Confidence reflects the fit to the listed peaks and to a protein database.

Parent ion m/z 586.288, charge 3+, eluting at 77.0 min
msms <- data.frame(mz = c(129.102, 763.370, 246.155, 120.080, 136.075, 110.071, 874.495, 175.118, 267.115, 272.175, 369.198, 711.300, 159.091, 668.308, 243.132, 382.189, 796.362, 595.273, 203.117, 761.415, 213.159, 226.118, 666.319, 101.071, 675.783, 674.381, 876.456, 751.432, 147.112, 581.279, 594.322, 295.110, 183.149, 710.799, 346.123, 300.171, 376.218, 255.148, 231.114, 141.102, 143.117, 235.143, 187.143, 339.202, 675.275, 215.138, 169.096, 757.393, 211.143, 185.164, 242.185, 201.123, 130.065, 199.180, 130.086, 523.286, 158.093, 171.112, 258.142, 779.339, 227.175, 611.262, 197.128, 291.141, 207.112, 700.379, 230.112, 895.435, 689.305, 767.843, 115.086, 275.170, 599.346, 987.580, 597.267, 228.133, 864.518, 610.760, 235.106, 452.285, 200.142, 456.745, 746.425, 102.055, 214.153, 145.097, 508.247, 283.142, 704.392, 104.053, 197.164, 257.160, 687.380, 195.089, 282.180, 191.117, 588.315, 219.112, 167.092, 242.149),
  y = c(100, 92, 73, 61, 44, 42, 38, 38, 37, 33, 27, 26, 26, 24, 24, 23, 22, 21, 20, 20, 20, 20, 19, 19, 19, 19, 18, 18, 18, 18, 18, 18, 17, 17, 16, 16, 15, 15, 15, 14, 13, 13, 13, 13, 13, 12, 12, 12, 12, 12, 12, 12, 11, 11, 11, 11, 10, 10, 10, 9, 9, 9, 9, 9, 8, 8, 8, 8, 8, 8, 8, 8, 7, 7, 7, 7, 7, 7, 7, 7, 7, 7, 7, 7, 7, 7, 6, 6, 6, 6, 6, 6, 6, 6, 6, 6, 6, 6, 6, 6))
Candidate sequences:
1. M[Oxidation]FTEDLKLPASFDAR (very strong)
Modifications: oxidation on M1 | Monoisotopic mass: 1755.8502 Da | Intensity explained: 27% | Backbone bonds with an ion: 7 of 14 | Protein match: Cathepsin B (CTSB, P07858) | Measured neutral mass: 1755.842 Da
Ion assignments:
  175.118 y1
  246.155 y2
  508.247 y4
  666.319 y6
  763.370 y7
  382.189 y7(2+)
  876.456 y8
  295.110 b2
  158.093 y1-17
  231.114 b2-64
  267.115 a2
  282.180 int(LPA)
  346.123 int(TED)
  102.055 imm(E)
  104.053 imm(M)
  120.080 imm(F)

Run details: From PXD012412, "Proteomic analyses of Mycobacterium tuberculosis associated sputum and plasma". The study covers Mycobacterium tuberculosis and Homo sapiens. Proteomic survey of sputum and blood plasma from people with active tuberculosis, latent tuberculosis and healthy individuals, aiming to find biomarkers that distinguish infection outcomes. Sample details: extract: FASP tryptic digest. The proteins underwent trypsin digestion. The peptide ions were fragmented by HCD; the mass spectrometer was Q Exactive.